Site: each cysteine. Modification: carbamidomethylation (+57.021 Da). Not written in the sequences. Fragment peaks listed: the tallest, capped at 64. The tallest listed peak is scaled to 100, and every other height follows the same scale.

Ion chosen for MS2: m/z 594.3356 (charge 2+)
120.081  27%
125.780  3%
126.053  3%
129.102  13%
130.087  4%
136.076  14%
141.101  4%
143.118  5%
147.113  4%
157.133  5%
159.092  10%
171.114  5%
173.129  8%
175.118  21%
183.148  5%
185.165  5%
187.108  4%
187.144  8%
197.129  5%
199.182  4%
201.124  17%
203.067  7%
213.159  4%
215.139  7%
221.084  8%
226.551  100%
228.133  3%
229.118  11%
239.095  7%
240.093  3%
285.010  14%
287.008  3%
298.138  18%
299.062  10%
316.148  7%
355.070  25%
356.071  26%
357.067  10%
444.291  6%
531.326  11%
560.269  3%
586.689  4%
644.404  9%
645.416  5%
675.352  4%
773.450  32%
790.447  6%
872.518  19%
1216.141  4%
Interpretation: DSLVELSGVLR
P(correct): 99%
Alternatives: nothing close
PTMs: none | Elemental formula: C51H90N14O18 | Monoisotopic mass: 1186.6558 Da | Precursor mass error: +0.8 ppm | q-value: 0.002 | Neutral mass: 1186.657 Da | Order taken from the database: D1-S2, G8-L10
Identified fragments:
| m/z | ion |
|---|---|
| 773.450 | y7 |
| 175.118 | y1 |
| 872.518 | y8 |
| 298.138 | b3-H2O |
| 531.326 | y5 |
| 644.404 | y6 |
| 316.148 | b3 |
| 203.067 | b2 |
| 444.291 | y4 |

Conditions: Protein cleavage by trypsin. Mass spectrometer used: Orbitrap Exploris 480.